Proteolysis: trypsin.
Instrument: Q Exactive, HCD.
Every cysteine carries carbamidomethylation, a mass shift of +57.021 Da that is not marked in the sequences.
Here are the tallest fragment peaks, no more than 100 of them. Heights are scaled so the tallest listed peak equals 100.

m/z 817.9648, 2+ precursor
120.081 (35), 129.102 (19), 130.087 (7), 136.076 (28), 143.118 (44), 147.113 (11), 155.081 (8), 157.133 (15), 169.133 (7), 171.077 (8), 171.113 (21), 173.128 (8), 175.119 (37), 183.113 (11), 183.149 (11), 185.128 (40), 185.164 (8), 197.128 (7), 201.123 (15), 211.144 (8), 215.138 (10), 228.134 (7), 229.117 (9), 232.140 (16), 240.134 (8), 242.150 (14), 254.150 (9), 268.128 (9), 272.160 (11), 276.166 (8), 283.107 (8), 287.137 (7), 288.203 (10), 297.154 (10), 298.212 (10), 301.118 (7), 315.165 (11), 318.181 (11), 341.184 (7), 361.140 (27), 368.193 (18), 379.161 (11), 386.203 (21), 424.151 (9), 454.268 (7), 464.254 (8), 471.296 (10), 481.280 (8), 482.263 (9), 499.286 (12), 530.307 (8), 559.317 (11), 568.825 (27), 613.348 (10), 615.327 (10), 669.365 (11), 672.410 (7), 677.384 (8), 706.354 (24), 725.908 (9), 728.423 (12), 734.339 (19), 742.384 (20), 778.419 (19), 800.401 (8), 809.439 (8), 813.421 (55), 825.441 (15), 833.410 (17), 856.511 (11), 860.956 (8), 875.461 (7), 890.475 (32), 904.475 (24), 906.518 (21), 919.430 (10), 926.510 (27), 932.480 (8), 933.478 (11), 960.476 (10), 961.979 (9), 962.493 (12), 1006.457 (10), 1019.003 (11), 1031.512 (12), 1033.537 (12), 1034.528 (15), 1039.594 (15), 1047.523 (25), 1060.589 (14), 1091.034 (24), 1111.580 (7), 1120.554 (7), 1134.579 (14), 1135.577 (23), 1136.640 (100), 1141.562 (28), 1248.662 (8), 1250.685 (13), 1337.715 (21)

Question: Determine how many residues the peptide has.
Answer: 15 residues.

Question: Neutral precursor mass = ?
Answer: Applying (m/z − 1.00728) × 2 yields 1633.915 Da.

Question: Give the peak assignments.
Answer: 175.12 [y1 +R], 288.20 [y2 +L], 742.38 [y6], 813.42 [y7 +A], 926.51 [y8 +L], 1039.59 [y9 +L], 1136.64 [y10 +P], 568.83 [y10^2], 1250.69 [y11 +N], 1337.72 [y12 +S], 669.37 [y12^2], 725.91 [y13^2 +I], 185.13 [b2 +IA], 298.21 [b3 +I], 499.29 [b5 +SN], 481.28 [b5-H2O], 482.26 [b5-NH3], 157.13 [a2], 254.15 [int. AIS-H2O], 272.16 [int. AIS], 297.15 [int. ISN-H2O], 315.17 [int. ISN], 386.20 [int. AISN]

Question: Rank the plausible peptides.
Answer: IAISNPLLAETSHLR
ID confidence: very high

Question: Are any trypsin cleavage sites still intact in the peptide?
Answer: Missed cleavages: none.

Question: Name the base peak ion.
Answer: The peak at m/z 1136.640 is y10: the last 10 residues (PLLAETSHLR), charge 1+.

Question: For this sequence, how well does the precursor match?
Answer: -0.1 ppm, based on a calculated m/z of 817.9649.

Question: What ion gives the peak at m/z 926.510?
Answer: m/z: 926.510 | Ion: y8 | Description: the last 8 residues (LAETSHLR), charge 1+